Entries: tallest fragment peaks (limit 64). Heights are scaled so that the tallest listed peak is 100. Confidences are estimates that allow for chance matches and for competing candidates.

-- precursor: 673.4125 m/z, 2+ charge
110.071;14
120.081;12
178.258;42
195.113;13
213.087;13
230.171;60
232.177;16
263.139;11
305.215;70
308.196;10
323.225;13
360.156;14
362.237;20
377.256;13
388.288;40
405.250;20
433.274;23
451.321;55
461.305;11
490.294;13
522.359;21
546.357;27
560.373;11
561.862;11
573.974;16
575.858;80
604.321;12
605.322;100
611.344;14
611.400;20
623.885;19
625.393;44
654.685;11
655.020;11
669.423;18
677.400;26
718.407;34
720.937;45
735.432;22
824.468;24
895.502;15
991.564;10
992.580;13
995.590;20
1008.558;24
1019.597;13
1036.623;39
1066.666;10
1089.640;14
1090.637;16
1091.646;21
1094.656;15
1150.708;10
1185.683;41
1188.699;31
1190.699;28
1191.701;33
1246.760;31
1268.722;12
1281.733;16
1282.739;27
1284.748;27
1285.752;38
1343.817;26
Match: [TMTpro]-GALMFAK[TMTpro]
Chance of being right: 0.99
Mods: a TMTpro tag on the N-terminus and a TMTpro tag on K7 | Chemical formula: C50[13C]14H106N10[15N]4O14S | Monoisotopic mass: 1344.8085 Da | Cleavages seen: 6 of 6 | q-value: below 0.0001 | From protein: Synaptopodin-2 (Synpo2, Q91YE8) | Residues: 484-490 | Protein's organism: Mus musculus | Residues the ladder does not order: none
Marked peaks:
ion	m/z
y1	451.321
y2	522.359
y3	669.423
b1	362.237
b2	433.274
b3	546.357
b4	677.400
b5	824.468
b6	895.502
imm F	120.081
tag ion	305.215
Apparently also in the isolation window: [TMTpro]-GQDIK[TMTpro]VPPPLPQFGRK[TMTpro], 4+, precursor 673.16. Ions: b2 490.294, b3 605.322, b4 718.407, y6 1036.623, b5 1150.708, y8 1246.760, y9 1343.817

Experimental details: Organism of origin: Mus musculus. Sample conditions: material: heart. The proteins underwent trypsin digestion. Spectra were acquired by HCD fragmentation; the instrument was Orbitrap Fusion Lumos.